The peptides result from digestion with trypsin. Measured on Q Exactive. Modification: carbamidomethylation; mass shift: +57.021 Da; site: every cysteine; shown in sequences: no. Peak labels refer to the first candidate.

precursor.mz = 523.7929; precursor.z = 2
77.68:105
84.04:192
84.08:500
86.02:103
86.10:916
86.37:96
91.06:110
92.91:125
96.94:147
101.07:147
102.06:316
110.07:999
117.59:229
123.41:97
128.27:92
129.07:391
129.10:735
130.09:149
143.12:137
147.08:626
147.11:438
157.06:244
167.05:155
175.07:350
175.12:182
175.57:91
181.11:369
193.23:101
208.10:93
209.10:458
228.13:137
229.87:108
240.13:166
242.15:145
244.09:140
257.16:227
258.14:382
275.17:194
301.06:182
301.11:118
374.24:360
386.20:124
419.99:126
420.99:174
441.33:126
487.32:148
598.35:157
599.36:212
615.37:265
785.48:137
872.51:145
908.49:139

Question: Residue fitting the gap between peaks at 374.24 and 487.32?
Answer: The gap amounts to 113.08; the matching residue is leucine or isoleucine (L/I) at residue mass 113.08.

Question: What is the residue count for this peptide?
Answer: Peptide length = 10 residues.

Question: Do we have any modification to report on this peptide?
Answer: Modifications to report: none.

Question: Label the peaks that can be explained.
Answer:
m/z 84.04: Q-NH3 immonium
m/z 84.08: K-NH3 immonium
m/z 86.10: L/I immonium
m/z 101.07: Q immonium
m/z 129.10: y1-H2O
m/z 130.09: y1-NH3
m/z 147.08: a2
m/z 147.11: y1
m/z 157.06: b2-H2O
m/z 175.07: b2
m/z 244.09: b3-H2O
m/z 257.16: y2-H2O
m/z 258.14: y2-NH3
m/z 275.17: y2
m/z 301.11: b4-H2O
m/z 374.24: y3
m/z 386.20: int SGIQ
m/z 487.32: y4
m/z 598.35: y5-NH3
m/z 785.48: y7
m/z 872.51: y8

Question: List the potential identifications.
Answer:
1) SSSGIQIVQK - 0.99